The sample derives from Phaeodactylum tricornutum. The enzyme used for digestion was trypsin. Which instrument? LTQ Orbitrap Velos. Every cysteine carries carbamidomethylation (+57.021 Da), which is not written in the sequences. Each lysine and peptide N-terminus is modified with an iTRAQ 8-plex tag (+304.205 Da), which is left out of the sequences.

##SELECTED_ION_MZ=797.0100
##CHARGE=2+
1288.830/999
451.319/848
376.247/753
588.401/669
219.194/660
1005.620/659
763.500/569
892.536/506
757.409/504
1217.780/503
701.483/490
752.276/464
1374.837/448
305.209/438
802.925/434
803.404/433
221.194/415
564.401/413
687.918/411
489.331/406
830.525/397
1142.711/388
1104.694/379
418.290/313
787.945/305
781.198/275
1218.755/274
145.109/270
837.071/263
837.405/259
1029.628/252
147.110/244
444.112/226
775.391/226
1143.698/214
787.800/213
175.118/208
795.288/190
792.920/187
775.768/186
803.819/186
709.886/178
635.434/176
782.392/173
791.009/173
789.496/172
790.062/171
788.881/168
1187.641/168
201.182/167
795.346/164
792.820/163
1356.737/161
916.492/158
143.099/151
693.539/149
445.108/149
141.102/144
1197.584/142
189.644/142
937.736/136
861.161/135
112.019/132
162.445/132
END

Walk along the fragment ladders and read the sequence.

Neutral mass 1592.005 Da (precursor m/z 797.0100, 2+).

y series | from C-terminus | start H2O + H+ (19.018):
y1 451.319: +432.301 = K(+304.21)
y2 564.401: +113.082 = L/I
y3 635.434: +71.033 = A
y(n) 763.500: +128.066 = a gap, perhaps Q, or A + G
y(n) 892.536: +129.036 = E
y(n) 1005.620: +113.084 = L/I
y(n) 1104.694: +99.074 = V
y(n) 1217.780: +113.086 = L/I
Step from the last y ion to MH+: 375.23 = A with the terminal +304.21

b series from the N-terminal end, starting value H+ (1.007):
b1 376.247: +375.240 = A with the terminal +304.21
b2 489.331: +113.084 = L/I
b3 588.401: +99.070 = V
b4 701.483: +113.082 = L/I
b5 830.525: +129.042 = E
b(n) 1029.628: +199.103 = a gap, perhaps A + Q
b(n) 1142.711: +113.083 = L/I
The gap from the last b ion to the whole peptide (MH+, less water) is 432.29, which corresponds to K(+304.21)

What the steps support is ALVLE<gap 128.066>ALK; they leave the rest open. L stands for leucine or isoleucine, which have the same mass.

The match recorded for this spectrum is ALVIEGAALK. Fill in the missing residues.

128.066 = GA (calculated 128.059)
Calculated mass 1592.012 Da; observed 1592.005 Da.

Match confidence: 0.99
Identified fragments:
mz,ion
376.247,b1+
451.319,y1+
489.331,b2+
564.401,y2+
588.401,b3+
635.434,y3+
701.483,b4+
763.500,y5+
830.525,b5+
892.536,y6+
1005.620,y7+
1029.628,b8+
1104.694,y8+
1142.711,b9+
1217.780,y9+